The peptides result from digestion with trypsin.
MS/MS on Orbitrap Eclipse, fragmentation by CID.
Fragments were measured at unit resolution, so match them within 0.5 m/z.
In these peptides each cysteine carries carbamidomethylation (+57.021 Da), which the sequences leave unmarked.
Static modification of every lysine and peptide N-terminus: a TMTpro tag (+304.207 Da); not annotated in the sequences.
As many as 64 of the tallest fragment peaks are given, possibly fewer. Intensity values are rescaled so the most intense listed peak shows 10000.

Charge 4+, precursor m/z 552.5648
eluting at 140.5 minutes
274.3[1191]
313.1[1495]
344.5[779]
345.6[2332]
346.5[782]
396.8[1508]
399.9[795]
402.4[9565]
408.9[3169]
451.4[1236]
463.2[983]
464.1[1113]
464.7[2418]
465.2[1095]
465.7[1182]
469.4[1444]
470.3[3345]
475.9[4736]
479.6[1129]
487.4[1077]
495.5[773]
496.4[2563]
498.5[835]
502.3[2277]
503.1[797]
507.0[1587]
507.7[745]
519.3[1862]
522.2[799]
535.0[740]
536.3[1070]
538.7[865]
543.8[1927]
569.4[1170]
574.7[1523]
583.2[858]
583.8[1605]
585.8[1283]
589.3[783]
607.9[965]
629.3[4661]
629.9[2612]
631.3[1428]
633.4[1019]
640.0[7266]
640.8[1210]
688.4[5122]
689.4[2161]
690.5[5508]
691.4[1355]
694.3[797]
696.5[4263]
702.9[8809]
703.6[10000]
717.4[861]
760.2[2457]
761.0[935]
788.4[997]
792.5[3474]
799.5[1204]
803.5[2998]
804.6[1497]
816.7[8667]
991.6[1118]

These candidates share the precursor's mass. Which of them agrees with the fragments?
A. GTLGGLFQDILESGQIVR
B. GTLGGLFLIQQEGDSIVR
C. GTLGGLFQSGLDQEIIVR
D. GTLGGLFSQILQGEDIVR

D fits best.

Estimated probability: 99%
Ions assigned: 274.3 = y2+ | 502.3 = y4+ | 631.3 = y5+ | 688.4 = y6+ | 408.9 = y7++ | 585.8 = y10++ | 629.3 = y11++ | 702.9 = y12++ | 816.7 = y15++ | 463.2 = b2+ | 633.4 = b4+ | 690.5 = b5+ | 803.5 = b6+ | 402.4 = b6++ | 475.9 = b7++ | 640.0 = b10++ | 696.5 = b11++ | 799.5 = y7-NH3+ | 503.1 = y4+ iso1 | 689.4 = y6+ iso1 | 691.4 = b5+ iso1 | 804.6 = b6+ iso1